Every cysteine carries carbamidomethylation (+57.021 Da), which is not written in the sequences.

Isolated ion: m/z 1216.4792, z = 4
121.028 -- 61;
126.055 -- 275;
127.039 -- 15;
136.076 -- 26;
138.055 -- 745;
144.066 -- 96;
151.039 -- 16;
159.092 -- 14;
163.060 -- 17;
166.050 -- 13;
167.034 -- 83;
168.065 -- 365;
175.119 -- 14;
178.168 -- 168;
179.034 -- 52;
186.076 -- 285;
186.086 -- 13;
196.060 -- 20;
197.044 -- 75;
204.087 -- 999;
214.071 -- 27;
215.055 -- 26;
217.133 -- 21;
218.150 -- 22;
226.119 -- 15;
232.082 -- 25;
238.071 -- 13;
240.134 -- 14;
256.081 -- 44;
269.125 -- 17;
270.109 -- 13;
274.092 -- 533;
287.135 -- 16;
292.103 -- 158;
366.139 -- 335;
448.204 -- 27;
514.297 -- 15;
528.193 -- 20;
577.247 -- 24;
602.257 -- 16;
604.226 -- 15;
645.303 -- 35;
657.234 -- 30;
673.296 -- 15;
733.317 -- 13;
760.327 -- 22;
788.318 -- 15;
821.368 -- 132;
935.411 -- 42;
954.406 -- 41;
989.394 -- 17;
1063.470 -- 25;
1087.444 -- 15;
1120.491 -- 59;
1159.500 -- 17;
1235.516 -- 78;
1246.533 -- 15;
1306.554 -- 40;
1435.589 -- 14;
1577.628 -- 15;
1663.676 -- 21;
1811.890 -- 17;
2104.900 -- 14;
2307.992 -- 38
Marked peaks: 204.087: oxonium HexNAc | 138.055: oxonium HexNAc fragment | 274.092: oxonium NeuAc-H2O | 168.065: oxonium HexNAc-2H2O | 366.139: oxonium HexHexNAc | 186.076: oxonium HexNAc-H2O | 292.103: oxonium NeuAc | 144.066: oxonium HexNAc fragment | 2307.992: Y1 | 645.303: y5 | 657.234: oxonium HexHexNAcNeuAc | 136.076: Y immonium | 760.327: y6 | 528.193: oxonium Hex2HexNAc | 989.394: y8 | 1159.500: y10 | 1246.533: y11 | 1577.628: y14 | 2104.900: Y0 | 175.119: y1 | 159.092: W immonium
Best match: LDWLGNCSGLNDDSYGYR carrying about 2758 Da of N-glycan of unsettled composition
Probability correct: 0.90
Observed mass: 4861.888 Da

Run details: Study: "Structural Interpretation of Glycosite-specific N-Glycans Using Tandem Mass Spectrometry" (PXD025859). Experimental condition: organism: Mus musculus; material: brain; treatment: untreated; extract: C18 desalting, MAX then HILIC glycopeptide enrichment. Peptides were generated by digestion with trypsin. Mass spectrometer Orbitrap Fusion Lumos, fragmentation HCD.